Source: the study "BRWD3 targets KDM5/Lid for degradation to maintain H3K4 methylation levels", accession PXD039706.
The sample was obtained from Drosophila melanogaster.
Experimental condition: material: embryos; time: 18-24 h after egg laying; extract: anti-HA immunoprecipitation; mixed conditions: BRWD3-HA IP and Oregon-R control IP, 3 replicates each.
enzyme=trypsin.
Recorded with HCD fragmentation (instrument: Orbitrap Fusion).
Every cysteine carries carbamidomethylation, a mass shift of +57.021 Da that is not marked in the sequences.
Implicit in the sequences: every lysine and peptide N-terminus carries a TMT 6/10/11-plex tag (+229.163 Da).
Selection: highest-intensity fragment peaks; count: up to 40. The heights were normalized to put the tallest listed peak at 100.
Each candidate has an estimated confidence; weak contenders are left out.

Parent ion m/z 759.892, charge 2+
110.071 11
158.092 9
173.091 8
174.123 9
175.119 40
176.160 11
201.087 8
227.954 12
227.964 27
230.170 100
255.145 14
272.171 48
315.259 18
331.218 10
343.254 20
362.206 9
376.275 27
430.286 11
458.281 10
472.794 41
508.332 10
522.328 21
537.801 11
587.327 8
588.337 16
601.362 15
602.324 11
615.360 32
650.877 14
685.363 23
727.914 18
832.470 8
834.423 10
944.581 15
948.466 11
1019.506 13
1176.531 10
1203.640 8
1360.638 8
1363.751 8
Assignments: 230.170: intact tag | 272.171: y2 | 175.119: y1 | 685.363: y7 | 343.254: b1 | 315.259: a1 | 255.145: y2-NH3 | 1019.506: b9 | 948.466: b8 | 430.286: b2 | 834.423: b6 | 1176.531: y12 | 158.092: y1-NH3
Top hit: LSMASN[+0.9840]GGAVEPR, probability 95%
Modifications: deamidation on N6
Calculated monoisotopic mass: 1517.7711 Da
Backbone bonds with an ion: 7 of 12
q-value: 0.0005
Taxon: Drosophila melanogaster
Neutral mass: 1517.769 Da
Order not shown by the fragments: M3-N6, V10-E11